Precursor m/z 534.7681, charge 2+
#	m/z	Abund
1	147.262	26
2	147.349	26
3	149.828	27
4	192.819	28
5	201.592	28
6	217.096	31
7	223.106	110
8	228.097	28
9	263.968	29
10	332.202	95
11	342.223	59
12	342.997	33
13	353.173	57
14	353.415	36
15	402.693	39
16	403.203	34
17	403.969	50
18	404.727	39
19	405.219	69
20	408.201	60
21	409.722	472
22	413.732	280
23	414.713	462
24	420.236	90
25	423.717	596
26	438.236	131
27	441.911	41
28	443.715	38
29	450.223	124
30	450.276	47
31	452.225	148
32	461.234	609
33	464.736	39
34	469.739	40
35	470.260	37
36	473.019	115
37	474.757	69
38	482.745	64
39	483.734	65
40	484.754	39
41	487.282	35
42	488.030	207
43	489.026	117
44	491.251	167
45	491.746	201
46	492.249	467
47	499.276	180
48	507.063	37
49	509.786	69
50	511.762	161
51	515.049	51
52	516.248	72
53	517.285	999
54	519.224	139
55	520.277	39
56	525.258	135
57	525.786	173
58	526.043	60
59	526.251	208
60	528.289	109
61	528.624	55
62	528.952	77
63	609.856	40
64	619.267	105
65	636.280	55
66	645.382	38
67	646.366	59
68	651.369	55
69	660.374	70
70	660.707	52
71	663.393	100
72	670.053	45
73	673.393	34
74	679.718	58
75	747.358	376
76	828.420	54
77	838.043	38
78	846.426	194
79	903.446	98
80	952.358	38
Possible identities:
- [-17.0265]-QMYGRKVGF - 99%
Modifications: cyclisation to pyroglutamate on the N-terminus | Chemical formula: C49H73N13O12S | Calculated monoisotopic mass: 1067.5222 Da | Error: -0.6 ppm | Explained intensity: 32% | Bond coverage: 6 of 8 | Protein's organism: Homo sapiens | Residues whose order the peaks leave open: Q1-M2, G4-R5
Explained peaks: y2 223.106, y4 450.276, y6 663.393, y6(2+) 332.202, y7(2+) 413.732, b5 619.267, b6 747.358, b7 846.426, b7(2+) 423.717, b8 903.446, b8(2+) 452.225, y6-17 646.366, y7-17(2+) 405.219, b7-18 828.420, b7-18(2+) 414.713, b8-17(2+) 443.715, precursor-17(2+) 526.251, internal GRK 342.223

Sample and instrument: The sample originates from Homo sapiens. Sample details: material: peripheral blood mononuclear cells; clinical group: acute myeloid leukemia; extract: HLA-bound peptides (immunoprecipitation). No protease was added before measurement. The data were collected using CID fragmentation.